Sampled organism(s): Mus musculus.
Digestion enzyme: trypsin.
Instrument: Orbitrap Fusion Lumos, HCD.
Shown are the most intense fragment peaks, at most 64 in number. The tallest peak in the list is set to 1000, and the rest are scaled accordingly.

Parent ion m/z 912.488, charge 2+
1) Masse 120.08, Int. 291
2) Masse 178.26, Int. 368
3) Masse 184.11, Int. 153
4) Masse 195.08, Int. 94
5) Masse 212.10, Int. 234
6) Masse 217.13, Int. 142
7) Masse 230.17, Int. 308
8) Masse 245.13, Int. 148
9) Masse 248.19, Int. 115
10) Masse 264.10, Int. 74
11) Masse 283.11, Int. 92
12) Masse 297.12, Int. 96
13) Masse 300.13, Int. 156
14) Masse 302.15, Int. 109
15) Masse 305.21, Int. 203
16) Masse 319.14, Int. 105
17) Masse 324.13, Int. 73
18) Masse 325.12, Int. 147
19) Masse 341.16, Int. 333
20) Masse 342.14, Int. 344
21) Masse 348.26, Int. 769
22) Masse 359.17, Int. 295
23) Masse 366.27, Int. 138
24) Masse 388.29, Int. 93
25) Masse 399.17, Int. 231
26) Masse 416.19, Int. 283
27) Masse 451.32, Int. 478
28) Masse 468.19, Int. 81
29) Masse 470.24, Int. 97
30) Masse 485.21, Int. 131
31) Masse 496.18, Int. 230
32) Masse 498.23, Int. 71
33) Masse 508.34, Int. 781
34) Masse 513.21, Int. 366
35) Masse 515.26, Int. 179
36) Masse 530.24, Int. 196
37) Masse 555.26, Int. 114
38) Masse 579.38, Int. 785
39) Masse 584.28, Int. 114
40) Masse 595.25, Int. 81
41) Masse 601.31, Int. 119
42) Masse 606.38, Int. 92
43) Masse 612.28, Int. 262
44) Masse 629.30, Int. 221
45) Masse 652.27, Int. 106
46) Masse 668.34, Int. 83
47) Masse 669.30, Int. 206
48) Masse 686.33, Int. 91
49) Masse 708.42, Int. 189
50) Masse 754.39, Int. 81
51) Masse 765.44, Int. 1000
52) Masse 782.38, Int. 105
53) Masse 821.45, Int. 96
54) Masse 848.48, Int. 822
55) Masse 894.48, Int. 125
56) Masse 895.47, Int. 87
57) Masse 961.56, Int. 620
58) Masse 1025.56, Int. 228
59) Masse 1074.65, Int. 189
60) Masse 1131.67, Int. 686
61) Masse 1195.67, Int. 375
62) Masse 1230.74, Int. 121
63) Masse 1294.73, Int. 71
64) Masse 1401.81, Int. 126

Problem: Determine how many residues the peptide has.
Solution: 15 residues in total.

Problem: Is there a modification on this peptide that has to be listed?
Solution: Yes, modified as follows: oxidation on M10 and a TMTpro tag on K15.

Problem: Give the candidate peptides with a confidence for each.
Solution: NPFGNVGLLM(+15.99)GEAGK(+304.21)
Estimated probability: 0.99

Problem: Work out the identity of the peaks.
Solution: immonium F 120.08, a2 184.11, b2-NH3 195.08, b2 212.10, internal PF-CO 217.13, internal PF 245.13, internal PFG 302.15, tag ion 305.21, internal FGN 319.14, b3-H2O 341.16, b3-NH3 342.14, b3 359.17, b4-NH3 399.17, b4 416.19, y1 451.32, y2 508.34, b5-NH3 513.21, internal PFGNV 515.26, b5 530.24, y3 579.38, a6 601.31, b6-NH3 612.28, b6 629.30, b7-NH3 669.30, b7 686.33, y4 708.42, y5 765.44, b8-NH3 782.38, y6-CH4SO 848.48, b9-H2O 894.48, b9-NH3 895.47, y7-CH4SO 961.56, y7 1025.56, y8-CH4SO 1074.65, y9-CH4SO 1131.67, y9 1195.67, y10-CH4SO 1230.74, y10 1294.73, y12-CH4SO 1401.81

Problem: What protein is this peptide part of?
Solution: Very long-chain specific acyl-CoA dehydrogenase, mitochondrial (Acadvl, P50544), residues 494 to 508.